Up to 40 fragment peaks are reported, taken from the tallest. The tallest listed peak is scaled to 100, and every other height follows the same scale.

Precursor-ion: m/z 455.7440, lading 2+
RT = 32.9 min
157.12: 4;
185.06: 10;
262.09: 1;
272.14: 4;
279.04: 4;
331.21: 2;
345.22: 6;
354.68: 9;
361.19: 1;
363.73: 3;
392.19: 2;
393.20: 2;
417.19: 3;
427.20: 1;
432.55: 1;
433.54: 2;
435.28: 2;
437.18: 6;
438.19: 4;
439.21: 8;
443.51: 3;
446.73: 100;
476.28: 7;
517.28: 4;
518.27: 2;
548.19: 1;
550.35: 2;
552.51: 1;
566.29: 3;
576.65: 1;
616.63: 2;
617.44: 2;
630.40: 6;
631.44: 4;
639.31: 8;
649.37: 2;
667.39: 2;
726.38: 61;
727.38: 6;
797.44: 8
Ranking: {"IASYMGLR": 0.99}
Calculated mass: 909.4742 Da
Backbone bonds with an ion: 5 of 7
Measured neutral mass: 909.473 Da
What each peak is:
  185.06 b2
  272.14 b3
  345.22 y3
  354.68 y6-H2O^2+
  363.73 y6^2+
  417.19 b4-H2O
  435.28 b4
  446.73 precursor-H2O^2+
  476.28 y4
  566.29 b5
  639.31 y5
  726.38 y6
  727.38 y6 13C
  797.44 y7

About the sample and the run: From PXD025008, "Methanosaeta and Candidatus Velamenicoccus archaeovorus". The peptides come from proteins digested with trypsin. Instrument: LTQ Orbitrap Velos (fragmentation by CID). Fragment m/z values are accurate only to about 0.5.